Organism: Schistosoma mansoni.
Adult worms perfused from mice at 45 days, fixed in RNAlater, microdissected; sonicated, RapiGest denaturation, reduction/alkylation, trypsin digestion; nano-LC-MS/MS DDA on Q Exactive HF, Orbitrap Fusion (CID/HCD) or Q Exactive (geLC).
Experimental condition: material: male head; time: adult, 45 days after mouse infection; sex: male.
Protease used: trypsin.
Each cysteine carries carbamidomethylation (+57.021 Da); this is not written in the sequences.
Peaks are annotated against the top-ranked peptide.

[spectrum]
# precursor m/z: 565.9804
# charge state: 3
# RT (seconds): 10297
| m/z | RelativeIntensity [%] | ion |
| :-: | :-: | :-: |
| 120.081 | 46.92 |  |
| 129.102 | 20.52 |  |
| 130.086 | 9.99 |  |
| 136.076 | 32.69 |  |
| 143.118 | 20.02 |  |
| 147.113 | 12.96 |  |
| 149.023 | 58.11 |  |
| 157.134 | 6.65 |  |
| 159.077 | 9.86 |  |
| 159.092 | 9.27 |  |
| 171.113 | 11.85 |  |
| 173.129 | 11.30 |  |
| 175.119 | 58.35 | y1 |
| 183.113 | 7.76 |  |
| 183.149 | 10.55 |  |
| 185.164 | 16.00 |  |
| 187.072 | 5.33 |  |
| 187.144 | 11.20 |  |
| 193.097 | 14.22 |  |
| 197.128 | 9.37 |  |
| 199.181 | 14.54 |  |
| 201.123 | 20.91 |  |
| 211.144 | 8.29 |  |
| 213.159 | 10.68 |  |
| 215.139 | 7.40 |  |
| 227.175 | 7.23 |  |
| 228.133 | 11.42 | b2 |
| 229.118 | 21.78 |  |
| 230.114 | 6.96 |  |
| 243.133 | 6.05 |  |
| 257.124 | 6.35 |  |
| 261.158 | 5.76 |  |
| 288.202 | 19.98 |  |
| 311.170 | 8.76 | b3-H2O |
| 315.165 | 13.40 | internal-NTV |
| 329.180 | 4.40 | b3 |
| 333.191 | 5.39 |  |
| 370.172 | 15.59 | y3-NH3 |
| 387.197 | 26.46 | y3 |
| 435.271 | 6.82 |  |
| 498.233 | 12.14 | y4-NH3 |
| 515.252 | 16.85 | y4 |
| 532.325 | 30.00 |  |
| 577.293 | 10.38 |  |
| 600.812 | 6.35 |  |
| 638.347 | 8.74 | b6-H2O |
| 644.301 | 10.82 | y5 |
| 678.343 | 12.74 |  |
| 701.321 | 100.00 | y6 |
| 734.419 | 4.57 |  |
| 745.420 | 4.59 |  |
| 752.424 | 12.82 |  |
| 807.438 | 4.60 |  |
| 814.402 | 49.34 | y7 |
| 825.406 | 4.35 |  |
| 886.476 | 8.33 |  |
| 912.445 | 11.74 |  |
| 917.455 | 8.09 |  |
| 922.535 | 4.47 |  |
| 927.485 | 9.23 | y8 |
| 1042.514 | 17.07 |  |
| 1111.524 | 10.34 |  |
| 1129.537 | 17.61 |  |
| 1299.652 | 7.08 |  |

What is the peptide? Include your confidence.
LNTVVELLLGEQPDR, 99%

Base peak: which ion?
The identity of the m/z 701.321 peak is y6: the last 6 residues (GEQPDR), charge 1+.

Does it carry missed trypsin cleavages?
Zero missed sites.